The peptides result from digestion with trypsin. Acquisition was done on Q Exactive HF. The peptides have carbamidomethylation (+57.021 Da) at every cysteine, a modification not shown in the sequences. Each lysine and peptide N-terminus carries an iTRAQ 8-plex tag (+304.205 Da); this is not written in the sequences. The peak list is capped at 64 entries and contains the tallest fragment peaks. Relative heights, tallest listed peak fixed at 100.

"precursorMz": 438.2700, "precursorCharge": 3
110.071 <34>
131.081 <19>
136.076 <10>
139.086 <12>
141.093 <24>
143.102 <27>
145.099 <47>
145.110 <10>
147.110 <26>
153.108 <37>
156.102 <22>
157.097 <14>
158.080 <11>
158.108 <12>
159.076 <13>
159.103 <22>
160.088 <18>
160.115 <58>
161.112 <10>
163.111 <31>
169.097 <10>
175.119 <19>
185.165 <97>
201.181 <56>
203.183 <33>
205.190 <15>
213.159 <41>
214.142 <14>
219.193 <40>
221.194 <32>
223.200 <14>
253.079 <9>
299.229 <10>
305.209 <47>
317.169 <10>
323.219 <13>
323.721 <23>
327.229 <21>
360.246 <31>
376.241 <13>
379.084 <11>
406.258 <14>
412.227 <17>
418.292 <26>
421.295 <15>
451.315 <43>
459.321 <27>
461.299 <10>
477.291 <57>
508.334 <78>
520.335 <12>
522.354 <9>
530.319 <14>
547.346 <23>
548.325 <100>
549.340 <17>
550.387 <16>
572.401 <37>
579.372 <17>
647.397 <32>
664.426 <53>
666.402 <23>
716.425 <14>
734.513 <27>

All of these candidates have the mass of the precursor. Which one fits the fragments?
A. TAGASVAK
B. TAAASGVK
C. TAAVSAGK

Chosen: C (TAAVSAGK).

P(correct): 99%
Ions assigned: {"y(1)": 451.315, "y(2)": 508.334, "y(3)": 579.372, "y(4)": 666.402, "b(1)": 406.258, "b(2)": 477.291, "b(3)": 548.325, "b(4)": 647.397, "b(3)-H2O": 530.319, "b(5)-H2O": 716.425, "a(3)": 520.335, "intact tag": 305.209}